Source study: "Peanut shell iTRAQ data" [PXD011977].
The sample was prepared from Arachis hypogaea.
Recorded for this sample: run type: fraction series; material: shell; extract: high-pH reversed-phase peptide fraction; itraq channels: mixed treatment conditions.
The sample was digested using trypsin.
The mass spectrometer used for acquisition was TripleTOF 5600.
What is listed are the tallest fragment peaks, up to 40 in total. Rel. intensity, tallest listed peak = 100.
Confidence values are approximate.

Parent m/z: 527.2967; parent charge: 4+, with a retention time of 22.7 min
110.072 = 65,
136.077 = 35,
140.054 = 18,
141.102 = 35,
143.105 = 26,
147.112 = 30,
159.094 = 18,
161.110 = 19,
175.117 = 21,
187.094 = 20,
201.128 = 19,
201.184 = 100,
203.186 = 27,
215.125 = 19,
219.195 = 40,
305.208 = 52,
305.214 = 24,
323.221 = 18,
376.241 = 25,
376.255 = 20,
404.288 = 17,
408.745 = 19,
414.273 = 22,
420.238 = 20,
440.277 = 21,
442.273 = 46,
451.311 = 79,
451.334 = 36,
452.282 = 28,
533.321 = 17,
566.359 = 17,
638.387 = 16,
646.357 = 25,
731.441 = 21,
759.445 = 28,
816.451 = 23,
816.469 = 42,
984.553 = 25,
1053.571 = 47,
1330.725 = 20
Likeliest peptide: (itraq8)-HFGLGPASINIEDK(itraq8)
Assignment confidence: 90%
Other candidates: n/a
Elemental formula: C81[13C]14H152N24[15N]2O27 | Calculated monoisotopic mass: 2105.1731 Da | Error: -7.3 ppm | Intensity explained: 37% | Bond coverage: 6 of 13 | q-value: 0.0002 | Neutral mass: 2105.158 Da | Order not fixed by the main ion series: F2-G3, P6-A7, S8-D13
Peak identities:
110.072: immonium H
305.214: whole tag
408.745: b5^2
414.273: a1
442.273: b1
451.311: y1
646.357: b3
759.445: b4
816.469: b5
984.553: b7
1053.571: b8-H2O
1330.725: y10-NH3